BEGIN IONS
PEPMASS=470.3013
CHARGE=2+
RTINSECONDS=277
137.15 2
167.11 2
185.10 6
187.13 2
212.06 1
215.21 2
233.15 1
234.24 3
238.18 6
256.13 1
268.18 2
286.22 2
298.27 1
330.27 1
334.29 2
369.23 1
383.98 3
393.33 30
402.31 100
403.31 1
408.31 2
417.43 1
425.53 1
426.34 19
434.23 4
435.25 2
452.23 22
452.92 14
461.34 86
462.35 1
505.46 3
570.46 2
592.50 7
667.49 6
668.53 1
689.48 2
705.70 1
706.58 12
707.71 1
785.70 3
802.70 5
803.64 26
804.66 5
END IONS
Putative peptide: K[Label:13C(6)15N(2)]PNSALR[Label:13C(6)15N(4)]K[Label:13C(6)15N(2)]
Conf.: very strong, 99%
Modified residues: a heavy SILAC label on K1, a heavy SILAC label on R7 and a heavy SILAC label on K8 | Error: +0.9 ppm | Share of listed intensity explained: 70% | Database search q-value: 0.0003 | Protein: Small ribosomal subunit protein uS12 (rpsL, A6QEJ7) | Residues: 57-64 | Order taken from the database: L6-K8
Fragment ions: {"434.23": "y3", "505.46": "y4", "592.50": "y5", "706.58": "y6", "803.64": "y7", "402.31": "y7++", "234.24": "b2", "393.33": "b7++ or y7-H2O++", "461.34": "parent-H2O++", "707.71": "y6 13C", "804.66": "y7 13C"}

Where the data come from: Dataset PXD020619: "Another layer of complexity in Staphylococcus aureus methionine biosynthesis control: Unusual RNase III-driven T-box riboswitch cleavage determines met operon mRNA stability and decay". Species sampled: Staphylococcus aureus subsp. aureus str. Newman. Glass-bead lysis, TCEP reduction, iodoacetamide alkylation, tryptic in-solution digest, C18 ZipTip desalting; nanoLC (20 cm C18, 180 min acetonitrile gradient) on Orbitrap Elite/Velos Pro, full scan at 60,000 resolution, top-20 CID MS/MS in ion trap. Proteolysis was carried out with trypsin. The spectra were recorded with CID fragmentation. MS2 resolution: low (0.5 m/z tolerance).